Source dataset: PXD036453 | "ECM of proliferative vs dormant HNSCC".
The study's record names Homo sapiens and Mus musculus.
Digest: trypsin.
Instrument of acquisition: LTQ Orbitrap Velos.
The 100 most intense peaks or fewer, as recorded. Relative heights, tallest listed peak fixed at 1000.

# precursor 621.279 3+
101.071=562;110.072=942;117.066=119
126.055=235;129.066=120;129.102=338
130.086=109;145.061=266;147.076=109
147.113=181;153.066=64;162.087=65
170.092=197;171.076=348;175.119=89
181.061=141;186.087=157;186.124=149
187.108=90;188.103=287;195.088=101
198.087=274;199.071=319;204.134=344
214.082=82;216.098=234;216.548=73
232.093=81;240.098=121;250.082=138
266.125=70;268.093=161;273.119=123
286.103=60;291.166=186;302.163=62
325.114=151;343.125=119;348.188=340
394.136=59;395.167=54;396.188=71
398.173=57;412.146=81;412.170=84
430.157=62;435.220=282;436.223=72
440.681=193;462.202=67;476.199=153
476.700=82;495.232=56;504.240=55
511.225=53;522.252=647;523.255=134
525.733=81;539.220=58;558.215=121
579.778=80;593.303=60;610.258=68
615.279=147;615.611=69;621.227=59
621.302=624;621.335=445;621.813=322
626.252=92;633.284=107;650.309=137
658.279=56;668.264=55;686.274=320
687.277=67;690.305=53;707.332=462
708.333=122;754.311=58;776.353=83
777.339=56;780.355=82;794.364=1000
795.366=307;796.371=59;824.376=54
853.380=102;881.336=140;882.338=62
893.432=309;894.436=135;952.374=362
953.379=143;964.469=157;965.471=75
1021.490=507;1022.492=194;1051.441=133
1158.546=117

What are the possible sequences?
QSSGSEQHGAVSGQSSGSGK
Probability correct: 99%

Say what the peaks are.
147.11 = y1 +K | 204.13 = y2 +G | 291.17 = y3 +S | 348.19 = y4 +G | 435.22 = y5 +S | 522.25 = y6 +S | 650.31 = y7 +Q | 707.33 = y8 +G | 794.36 = y9 +S | 893.43 = y10 +V | 964.47 = y11 +A | 1021.49 = y12 +G | 1158.55 = y13 +H | 579.78 = y13++ | 780.36 = y17++ | 216.10 = b2 +QS | 129.10 = y1-H2O | 130.09 = y1-NH3 | 186.12 = y2-H2O | 187.11 = y2-NH3 | 504.24 = y6-H2O | 633.28 = y7-NH3 | 690.31 = y8-NH3 | 776.35 = y9-H2O | 777.34 = y9-NH3 | 198.09 = b2-H2O | 199.07 = b2-NH3 | 286.10 = b3-NH3 | 343.13 = b4-NH3 | 430.16 = b5-NH3 | 558.22 = b6-H2O | 686.27 = b7-H2O | 412.17 = b8-H2O++ | 881.34 = b9-NH3 | 440.68 = b9-H2O++ | 952.37 = b10-NH3 | 476.20 = b10-H2O++ | 1051.44 = b11-NH3 | 525.73 = b11-H2O++ | 101.07 = a1 | 188.10 = a2 | 615.28 = precursor-H2O+++ | 117.07 = SG-CO internal | 129.07 = GA internal | 145.06 = SG internal | 186.09 = GQ internal | 195.09 = HG internal | 214.08 = SSG-H2O internal | 232.09 = SSG internal | 266.13 = QH internal | 273.12 = SGQ internal | 395.17 = EQH internal | 110.07 = immonium H | 436.22 = y5 M+1 | 476.70 = b10-H2O++ M+1 | 523.26 = y6 M+1 | 615.61 = precursor-H2O+++ M+1 | 687.28 = b7-H2O M+1 | 708.33 = y8 M+1 | 795.37 = y9 M+1 | 796.37 = y9 M+2 | 882.34 = b9-NH3 M+1 | 894.44 = y10 M+1 | 953.38 = b10-NH3 M+1 | 965.47 = y11 M+1 | 1022.49 = y12 M+1

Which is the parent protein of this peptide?
Filaggrin-2 (Flg2, Q2VIS4, Mus musculus), residues 542 to 561.

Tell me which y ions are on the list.
y1, y2, y3, y4, y5, y6, y7, y8, y9, y10, y11, y12, y13 and y17.

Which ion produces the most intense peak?
m/z 794.364 corresponds to y9, i.e. the last 9 residues (SGQSSGSGK), charge 1+.